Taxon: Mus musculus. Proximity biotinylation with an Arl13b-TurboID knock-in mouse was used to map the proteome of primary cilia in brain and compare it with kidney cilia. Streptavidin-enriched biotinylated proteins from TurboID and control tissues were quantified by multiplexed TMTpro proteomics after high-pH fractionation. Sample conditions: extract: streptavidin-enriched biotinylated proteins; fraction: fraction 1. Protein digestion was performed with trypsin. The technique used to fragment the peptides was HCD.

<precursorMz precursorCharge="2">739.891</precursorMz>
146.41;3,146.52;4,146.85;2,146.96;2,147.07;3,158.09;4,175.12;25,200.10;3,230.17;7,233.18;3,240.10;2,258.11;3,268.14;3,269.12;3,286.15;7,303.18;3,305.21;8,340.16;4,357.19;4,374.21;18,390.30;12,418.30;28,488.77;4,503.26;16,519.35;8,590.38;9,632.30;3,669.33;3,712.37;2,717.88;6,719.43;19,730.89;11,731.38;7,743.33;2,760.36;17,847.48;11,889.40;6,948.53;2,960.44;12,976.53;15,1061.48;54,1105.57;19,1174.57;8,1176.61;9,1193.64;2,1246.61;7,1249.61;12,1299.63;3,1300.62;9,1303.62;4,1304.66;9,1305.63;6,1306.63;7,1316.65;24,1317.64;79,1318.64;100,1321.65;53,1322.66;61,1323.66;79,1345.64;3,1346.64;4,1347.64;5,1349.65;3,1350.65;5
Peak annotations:
* 175.12 = y_1
* 303.18 = y_2
* 374.21 = y_3
* 503.26 = y_4
* 632.30 = y_5
* 760.36 = y_6
* 889.40 = y_7
* 960.44 = y_8
* 1061.48 = y_9
* 418.30 = b_1
* 519.35 = b_2
* 590.38 = b_3
* 719.43 = b_4
* 847.48 = b_5
* 976.53 = b_6
* 1105.57 = b_7
* 1176.61 = b_8
* 1304.66 = b_9
* 158.09 = y_1-NH3
* 286.15 = y_2-NH3
* 357.19 = y_3-NH3
* 743.33 = y_6-NH3
* 390.30 = a_1
* 948.53 = a_6
* 730.89 = precursor-H2O²⁺
* 731.38 = precursor-NH3²⁺
* 305.21 = tag ion
Sequences that fit:
  [TMTpro]-ITAEQEEAQR 0.99
Observed mass: 1477.767 Da | Order taken from the database: none